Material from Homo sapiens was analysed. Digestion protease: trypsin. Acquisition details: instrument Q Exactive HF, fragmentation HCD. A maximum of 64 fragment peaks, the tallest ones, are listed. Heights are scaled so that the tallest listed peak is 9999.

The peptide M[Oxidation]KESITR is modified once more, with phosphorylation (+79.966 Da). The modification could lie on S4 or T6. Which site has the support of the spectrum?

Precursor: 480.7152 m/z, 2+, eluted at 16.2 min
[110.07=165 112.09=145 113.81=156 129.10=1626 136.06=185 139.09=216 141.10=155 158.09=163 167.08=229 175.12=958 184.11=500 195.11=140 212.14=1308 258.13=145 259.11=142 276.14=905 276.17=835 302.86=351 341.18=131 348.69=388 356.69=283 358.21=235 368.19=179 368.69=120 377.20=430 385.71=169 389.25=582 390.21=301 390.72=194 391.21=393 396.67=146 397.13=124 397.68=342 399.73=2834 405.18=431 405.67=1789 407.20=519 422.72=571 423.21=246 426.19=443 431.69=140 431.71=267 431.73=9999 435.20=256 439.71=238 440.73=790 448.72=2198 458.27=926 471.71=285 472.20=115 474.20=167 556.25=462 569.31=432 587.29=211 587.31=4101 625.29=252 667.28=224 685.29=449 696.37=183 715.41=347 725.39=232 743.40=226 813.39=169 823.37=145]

The observation of y_2 at 276.17 and y_3 at 389.25 is consistent with S4 and inconsistent with T6. The modification lies on S4, hence M[Oxidation]KES[Phospho]ITR.

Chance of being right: 0.99
Peaks accounted for:
y_1	175.12
y_2	276.17
y_3	389.25
y_4	556.25
y_5	685.29
y_6	813.39
y_6(2+)	407.20
b_2	276.14
b_3	405.18
y_1-NH3	158.09
y_4-H3PO4	458.27
y_5-H3PO4	587.31
y_5-H2O	667.28
y_6-H3PO4	715.41
y_6-H3PO4(2+)	358.21
b_2-CH4SO	212.14
b_2-H2O	258.13
b_2-NH3	259.11
b_3-CH4SO	341.18
b_4-H3PO4	474.20
b_5-H3PO4	587.29
p-H3PO4(2+)	431.73
p-CH4SO(2+)	448.72
p-H2O(2+)	471.71
p-NH3(2+)	472.20
imm R-NH3	112.09